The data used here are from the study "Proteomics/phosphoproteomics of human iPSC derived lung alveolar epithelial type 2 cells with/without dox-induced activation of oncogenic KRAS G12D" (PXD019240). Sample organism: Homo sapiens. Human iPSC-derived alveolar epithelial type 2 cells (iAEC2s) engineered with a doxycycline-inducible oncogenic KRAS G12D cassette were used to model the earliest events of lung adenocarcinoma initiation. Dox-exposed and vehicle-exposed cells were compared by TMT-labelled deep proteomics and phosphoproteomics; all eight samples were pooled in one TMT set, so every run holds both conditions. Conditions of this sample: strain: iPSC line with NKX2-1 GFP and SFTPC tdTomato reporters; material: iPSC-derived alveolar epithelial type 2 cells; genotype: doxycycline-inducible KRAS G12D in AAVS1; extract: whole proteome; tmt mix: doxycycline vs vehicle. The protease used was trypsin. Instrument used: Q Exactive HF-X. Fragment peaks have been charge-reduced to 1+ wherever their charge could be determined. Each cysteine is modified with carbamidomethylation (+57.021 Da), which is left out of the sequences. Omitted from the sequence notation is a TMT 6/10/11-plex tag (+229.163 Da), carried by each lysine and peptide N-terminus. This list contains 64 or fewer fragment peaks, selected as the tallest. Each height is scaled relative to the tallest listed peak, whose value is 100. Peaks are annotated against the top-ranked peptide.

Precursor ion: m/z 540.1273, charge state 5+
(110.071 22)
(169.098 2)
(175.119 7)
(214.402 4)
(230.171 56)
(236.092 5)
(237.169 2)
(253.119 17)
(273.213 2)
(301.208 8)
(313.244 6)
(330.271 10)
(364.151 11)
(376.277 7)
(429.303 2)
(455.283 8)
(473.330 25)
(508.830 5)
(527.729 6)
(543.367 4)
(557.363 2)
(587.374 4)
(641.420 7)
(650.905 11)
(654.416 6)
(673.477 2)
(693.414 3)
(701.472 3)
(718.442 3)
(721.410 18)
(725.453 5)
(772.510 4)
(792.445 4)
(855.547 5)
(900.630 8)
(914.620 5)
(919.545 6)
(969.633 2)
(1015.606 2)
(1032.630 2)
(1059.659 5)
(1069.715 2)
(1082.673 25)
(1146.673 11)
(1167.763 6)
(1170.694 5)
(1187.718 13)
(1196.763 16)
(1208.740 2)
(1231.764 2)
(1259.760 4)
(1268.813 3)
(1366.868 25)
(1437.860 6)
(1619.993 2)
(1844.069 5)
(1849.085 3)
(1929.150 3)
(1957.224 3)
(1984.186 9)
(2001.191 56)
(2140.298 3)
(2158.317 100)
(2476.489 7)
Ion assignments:
376.277 y1
473.330 y2
237.169 y2 2+
587.374 y3
1059.659 y5
1187.718 y6
650.905 y7 2+
1437.860 y8
701.472 b2
772.510 b3
919.545 b4
1032.630 b5
1146.673 b6
1259.760 b7
1170.694 y6-NH3
855.547 b4-CH4SO
1015.606 b5-NH3
1082.673 b6-CH4SO
673.477 a2
1231.764 a7
110.071 Imm-H
230.171 tag ion
Top hit: NKAM[Oxidation]INLHIQKDNPK
Confidence in the match: 0.99
Chemical formula: C108[13C]16H210N28[15N]4O31S
Calculated mass: 2695.5979 Da
Error: +0.8 ppm
Protein match: CDGSH iron-sulfur domain-containing protein 1 (CISD1, Q9NZ45)
Precursor neutral mass: 2695.600 Da
Residues whose order the peaks leave open: N1-K2, K11-D12